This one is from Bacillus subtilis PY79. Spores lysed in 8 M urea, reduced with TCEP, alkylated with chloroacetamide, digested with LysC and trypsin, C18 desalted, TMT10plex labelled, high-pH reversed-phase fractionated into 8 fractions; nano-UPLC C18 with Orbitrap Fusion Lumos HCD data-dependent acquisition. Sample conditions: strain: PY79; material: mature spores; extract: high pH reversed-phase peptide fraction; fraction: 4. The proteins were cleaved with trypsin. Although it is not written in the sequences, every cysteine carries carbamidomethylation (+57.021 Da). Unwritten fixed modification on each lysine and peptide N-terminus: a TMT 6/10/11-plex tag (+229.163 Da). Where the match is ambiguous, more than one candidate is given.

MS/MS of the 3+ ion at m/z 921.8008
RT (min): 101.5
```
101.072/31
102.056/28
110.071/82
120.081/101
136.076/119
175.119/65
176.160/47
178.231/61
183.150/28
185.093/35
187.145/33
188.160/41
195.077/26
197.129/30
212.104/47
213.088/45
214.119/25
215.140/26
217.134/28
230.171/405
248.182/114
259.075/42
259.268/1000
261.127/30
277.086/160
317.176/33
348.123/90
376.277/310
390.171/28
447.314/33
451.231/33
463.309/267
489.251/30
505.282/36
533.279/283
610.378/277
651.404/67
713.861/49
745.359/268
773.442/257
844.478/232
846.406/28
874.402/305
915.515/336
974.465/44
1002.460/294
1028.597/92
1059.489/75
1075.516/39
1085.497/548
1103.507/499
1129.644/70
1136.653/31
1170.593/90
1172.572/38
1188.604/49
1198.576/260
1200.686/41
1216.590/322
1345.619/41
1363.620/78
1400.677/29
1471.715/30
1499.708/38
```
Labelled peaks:
y1 +K	376.277
y2 +S	463.309
y3 +F	610.378
y4 +Y	773.442
y5 +A	844.478
y6 +A	915.515
y7 +I	1028.597
y8 +T	1129.644
y9 +A	1200.686
b3 +SSE	533.279
b5 +PD	745.359
b6 +E	874.402
b7 +Q	1002.460
b8 +T	1103.507
b9 +I	1216.590
b10 +M[Oxidation]	1363.620
b8-H2O	1085.497
b9-H2O	1198.576
b10-H2O	1345.619
b12-CH4SO	1499.708
a3	505.282
a6	846.406
a7	974.465
a8	1075.516
a9	1188.604
PD-CO internal	185.093
TI-CO internal	187.145
TI-H2O internal	197.129
PD internal	213.088
TI internal	215.140
M[Oxidation]E-H2O internal	259.075
IM[Oxidation] internal	261.127
M[Oxidation]E internal	277.086
M[Oxidation]EA internal	348.123
IM[Oxidation]E internal	390.171
Q immonium	101.072
E immonium	102.056
F immonium	120.081
Y immonium	136.076
intact tag	230.171
Proposed peptide: SSEPDEQTIM[Oxidation]EAATIAAYFSK (prob. 0.99)
Elemental formula: C115[13C]8H193N25[15N]2O42S | Explained intensity: 75% | Backbone bonds with an ion: 16 of 20 | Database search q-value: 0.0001 | Species: Bacillus subtilis | Residues whose order the peaks leave open: S1-E3, P4-D5, E11-A12